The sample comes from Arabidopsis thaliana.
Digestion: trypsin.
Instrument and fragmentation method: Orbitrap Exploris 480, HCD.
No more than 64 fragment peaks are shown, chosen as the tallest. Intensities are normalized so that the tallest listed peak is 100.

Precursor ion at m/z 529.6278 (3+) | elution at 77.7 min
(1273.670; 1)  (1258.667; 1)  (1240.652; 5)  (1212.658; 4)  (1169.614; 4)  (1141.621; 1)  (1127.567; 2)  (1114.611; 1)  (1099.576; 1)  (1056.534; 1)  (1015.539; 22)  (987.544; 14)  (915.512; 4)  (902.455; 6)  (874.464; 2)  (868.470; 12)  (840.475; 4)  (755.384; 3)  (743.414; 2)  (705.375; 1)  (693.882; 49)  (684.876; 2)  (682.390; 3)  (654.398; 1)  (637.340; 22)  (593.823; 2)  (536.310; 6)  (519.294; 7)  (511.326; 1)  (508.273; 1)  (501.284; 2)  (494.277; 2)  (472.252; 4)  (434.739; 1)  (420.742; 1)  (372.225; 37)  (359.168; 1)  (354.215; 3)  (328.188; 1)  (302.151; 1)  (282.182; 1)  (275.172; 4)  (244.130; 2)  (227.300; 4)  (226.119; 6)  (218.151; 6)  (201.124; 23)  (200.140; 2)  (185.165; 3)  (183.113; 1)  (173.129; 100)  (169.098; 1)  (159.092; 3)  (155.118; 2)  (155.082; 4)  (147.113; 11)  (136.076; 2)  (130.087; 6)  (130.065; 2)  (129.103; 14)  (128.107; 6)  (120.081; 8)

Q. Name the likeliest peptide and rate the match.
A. TVISDRPLWFPGAK
Match confidence: confident, 99%

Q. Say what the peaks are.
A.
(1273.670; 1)[y11]  (1258.667; 1)[?]  (1240.652; 5)[?]  (1212.658; 4)[?]  (1169.614; 4)[y10-17]  (1141.621; 1)[?]  (1127.567; 2)[?]  (1114.611; 1)[?]  (1099.576; 1)[?]  (1056.534; 1)[?]  (1015.539; 22)[?]  (987.544; 14)[?]  (915.512; 4)[y8]  (902.455; 6)[?]  (874.464; 2)[?]  (868.470; 12)[?]  (840.475; 4)[?]  (755.384; 3)[?]  (743.414; 2)[y13^2]  (705.375; 1)[y6]  (693.882; 49)[y12^2]  (684.876; 2)[y12-18^2]  (682.390; 3)[?]  (654.398; 1)[?]  (637.340; 22)[y11^2]  (593.823; 2)[y10^2]  (536.310; 6)[y9^2]  (519.294; 7)[y5]  (511.326; 1)[?]  (508.273; 1)[?]  (501.284; 2)[?]  (494.277; 2)[?]  (472.252; 4)[internal ISDR]  (434.739; 1)[?]  (420.742; 1)[?]  (372.225; 37)[y4]  (359.168; 1)[internal SDR]  (354.215; 3)[y4-18]  (328.188; 1)[?]  (302.151; 1)[internal FPG]  (282.182; 1)[?]  (275.172; 4)[y3]  (244.130; 2)[?]  (227.300; 4)[?]  (226.119; 6)[internal PGA]  (218.151; 6)[y2]  (201.124; 23)[b2]  (200.140; 2)[y2-18]  (185.165; 3)[?]  (183.113; 1)[b2-18]  (173.129; 100)[a2]  (169.098; 1)[?]  (159.092; 3)[W immonium]  (155.118; 2)[?]  (155.082; 4)[internal PG]  (147.113; 11)[y1]  (136.076; 2)[?]  (130.087; 6)[y1-17]  (130.065; 2)[?]  (129.103; 14)[y1-18]  (128.107; 6)[?]  (120.081; 8)[F immonium]